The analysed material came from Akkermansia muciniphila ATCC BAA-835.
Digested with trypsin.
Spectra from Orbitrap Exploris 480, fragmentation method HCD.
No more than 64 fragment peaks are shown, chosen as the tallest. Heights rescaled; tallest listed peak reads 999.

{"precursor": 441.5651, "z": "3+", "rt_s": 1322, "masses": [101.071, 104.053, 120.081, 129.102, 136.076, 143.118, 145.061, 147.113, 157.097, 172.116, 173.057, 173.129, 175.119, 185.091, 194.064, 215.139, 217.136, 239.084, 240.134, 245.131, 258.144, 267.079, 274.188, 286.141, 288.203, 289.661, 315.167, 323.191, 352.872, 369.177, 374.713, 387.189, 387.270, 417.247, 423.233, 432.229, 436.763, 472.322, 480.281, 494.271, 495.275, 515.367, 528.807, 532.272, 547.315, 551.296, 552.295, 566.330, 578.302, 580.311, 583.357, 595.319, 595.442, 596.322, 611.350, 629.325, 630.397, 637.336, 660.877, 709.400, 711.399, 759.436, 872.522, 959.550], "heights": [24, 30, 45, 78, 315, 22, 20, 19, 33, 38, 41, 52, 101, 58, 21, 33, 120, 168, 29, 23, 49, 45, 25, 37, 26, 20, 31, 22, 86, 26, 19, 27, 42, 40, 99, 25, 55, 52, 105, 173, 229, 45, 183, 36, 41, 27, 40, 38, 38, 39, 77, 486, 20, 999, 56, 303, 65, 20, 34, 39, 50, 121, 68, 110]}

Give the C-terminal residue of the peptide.
Residue: arginine (R).

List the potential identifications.
YCPSIEDKIVR
Est. probability: 99%

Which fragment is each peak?
175.119,y1
274.188,y2
387.270,y3
515.367,y4
630.397,y5
759.436,y6
872.522,y7
436.763,y7^2
959.550,y8
480.281,y8^2
528.807,y9^2
352.872,y9^3
580.311,y10^2
267.079,b2
239.084,a2
136.076,immonium Y
Likely also present: DGITATFR [z=2] - b2 173.057, b3 286.141, b4 387.189, y3 423.233, y4 494.271, y5 595.319